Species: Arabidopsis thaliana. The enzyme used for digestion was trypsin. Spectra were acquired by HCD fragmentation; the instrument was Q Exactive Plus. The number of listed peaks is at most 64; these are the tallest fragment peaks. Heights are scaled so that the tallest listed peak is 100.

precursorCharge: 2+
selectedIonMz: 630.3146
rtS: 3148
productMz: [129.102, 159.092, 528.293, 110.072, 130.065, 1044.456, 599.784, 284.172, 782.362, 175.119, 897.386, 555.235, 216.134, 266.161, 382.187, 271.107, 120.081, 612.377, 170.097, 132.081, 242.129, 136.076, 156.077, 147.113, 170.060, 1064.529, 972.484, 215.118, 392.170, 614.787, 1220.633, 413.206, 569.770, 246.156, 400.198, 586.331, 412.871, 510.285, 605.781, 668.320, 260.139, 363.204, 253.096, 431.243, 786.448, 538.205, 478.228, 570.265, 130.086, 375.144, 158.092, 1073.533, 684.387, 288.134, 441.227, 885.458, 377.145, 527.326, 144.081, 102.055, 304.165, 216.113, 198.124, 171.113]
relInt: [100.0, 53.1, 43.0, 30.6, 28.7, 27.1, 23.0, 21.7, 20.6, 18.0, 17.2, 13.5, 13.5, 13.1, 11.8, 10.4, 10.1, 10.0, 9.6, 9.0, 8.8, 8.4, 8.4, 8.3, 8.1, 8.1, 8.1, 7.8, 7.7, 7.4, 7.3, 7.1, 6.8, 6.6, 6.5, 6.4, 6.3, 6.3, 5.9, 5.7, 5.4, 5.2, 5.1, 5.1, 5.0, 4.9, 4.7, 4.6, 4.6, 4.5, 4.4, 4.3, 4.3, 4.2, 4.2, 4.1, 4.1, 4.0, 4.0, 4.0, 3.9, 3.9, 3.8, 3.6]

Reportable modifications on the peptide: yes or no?
No reportable modification.

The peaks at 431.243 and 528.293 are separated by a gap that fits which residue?
The two peaks differ by 97.050; this matches proline (P), residue mass 97.053.

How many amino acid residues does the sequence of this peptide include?
Peptide length = 11 residues.

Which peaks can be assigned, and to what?
147.11 = y(1) +K, 284.17 = y(2) +H, 431.24 = y(3) +F, 528.29 = y(4) +P, 684.39 = y(6) +GV, 885.46 = y(8) +SN, 972.48 = y(9) +S, 1073.53 = y(10) +T, 288.13 = b(2) +WT, 129.10 = y(1)-18, 130.09 = y(1)-17, 266.16 = y(2)-18, 510.29 = y(4)-18, 260.14 = a(2), 382.19 = internal-PFH, 110.07 = imm H, 120.08 = imm F, 159.09 = imm W

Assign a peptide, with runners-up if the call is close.
1) WTSSNGVPFHK (99%)

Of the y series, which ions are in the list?
y1, y2, y3, y4, y6, y8, y9 and y10.